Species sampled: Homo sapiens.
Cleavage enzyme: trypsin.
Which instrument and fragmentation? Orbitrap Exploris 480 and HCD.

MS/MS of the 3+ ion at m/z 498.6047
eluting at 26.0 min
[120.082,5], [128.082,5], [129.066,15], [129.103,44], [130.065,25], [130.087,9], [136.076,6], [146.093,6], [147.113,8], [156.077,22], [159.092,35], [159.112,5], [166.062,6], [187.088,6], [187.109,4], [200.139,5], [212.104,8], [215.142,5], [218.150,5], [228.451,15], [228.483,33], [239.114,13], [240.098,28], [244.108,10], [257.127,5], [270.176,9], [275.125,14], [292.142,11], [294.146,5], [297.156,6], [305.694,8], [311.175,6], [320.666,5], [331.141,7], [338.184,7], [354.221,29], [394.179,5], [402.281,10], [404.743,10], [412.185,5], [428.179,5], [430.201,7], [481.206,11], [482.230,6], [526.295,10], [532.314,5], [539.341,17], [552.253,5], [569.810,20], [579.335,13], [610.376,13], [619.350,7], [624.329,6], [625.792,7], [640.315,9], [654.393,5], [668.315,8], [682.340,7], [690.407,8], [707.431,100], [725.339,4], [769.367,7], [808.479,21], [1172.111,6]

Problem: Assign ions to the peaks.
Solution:
147.11	y1 +K
402.28	y3 +VR
539.34	y4 +H
270.18	y4^2+
610.38	y5 +A
305.69	y5^2+
707.43	y6 +P
354.22	y6^2+
808.48	y7 +T
404.74	y7^2+
526.30	y9^2+ +GW
569.81	y10^2+ +S
619.35	y11^2+ +V
257.13	b2 +QQ
129.10	y1-H2O
130.09	y1-NH3
690.41	y6-NH3
239.11	b2-H2O
240.10	b2-NH3
338.18	b3-H2O
482.23	b5-H2O
668.32	b6-H2O
769.37	b7-H2O
159.11	internal VS-CO
187.11	internal VS
244.11	internal GW
331.14	internal SGW
159.09	imm W

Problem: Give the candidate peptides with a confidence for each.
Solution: QQVSGWTPAHVRK - 99%

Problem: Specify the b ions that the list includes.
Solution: b2.

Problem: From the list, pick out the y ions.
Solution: y1, y3, y4, y5, y6, y7, y9, y10 and y11.

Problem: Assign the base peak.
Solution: For m/z 707.431, the assignment is y6: the last 6 residues (PAHVRK), charge 1+.